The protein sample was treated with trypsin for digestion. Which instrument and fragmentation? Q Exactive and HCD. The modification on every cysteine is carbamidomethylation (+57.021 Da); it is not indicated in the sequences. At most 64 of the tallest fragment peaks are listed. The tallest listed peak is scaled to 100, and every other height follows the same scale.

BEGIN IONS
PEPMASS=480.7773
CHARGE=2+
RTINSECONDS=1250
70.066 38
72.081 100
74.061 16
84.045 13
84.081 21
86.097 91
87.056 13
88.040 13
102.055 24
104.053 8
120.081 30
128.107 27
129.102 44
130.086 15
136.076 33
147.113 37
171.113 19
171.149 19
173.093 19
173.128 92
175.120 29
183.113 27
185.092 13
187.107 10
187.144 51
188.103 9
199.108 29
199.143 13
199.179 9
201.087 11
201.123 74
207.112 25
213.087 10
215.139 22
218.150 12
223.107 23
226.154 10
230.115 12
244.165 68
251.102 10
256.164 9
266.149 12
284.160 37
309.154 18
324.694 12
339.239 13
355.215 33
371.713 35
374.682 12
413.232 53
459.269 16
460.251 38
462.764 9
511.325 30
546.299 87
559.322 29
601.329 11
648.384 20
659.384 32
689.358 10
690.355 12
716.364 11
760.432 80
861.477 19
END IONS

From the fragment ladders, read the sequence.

Precursor m/z 480.7773 at 2+ works out to 959.540 Da neutral mass.

Reading the y ions from the C-terminus, with water plus a proton (19.018) as the start:
y1 175.120: +156.102 = R
y? 459.269: +284.149 = maybe Q + R; order not shown
y? 546.299: +87.030 = S
y? 659.384: +113.085 = L/I
y? 760.432: +101.048 = T
y? 861.477: +101.045 = T
Beyond the last y ion, up to the whole peptide (MH+): 99.07 = V

Sequence with mass gaps: VTTLS<284.149>R. L stands for leucine or isoleucine, which have the same mass.

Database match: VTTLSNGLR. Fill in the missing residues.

- NGL: calculated 284.148, observed 284.149
Calculated mass 959.540 Da; observed 959.540 Da.

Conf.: very high
What each peak is:
mz,ion
175.120,y1
459.269,y4
546.299,y5
659.384,y6
760.432,y7
861.477,y8
201.123,b2
371.713,y7-H2O^2
183.113,b2-H2O
284.160,b3-H2O
173.128,a2
171.113,internal-GL
187.144,internal-TL-CO
215.139,internal-TL
72.081,imm. V
74.061,imm. T
86.097,imm. L/I
87.056,imm. N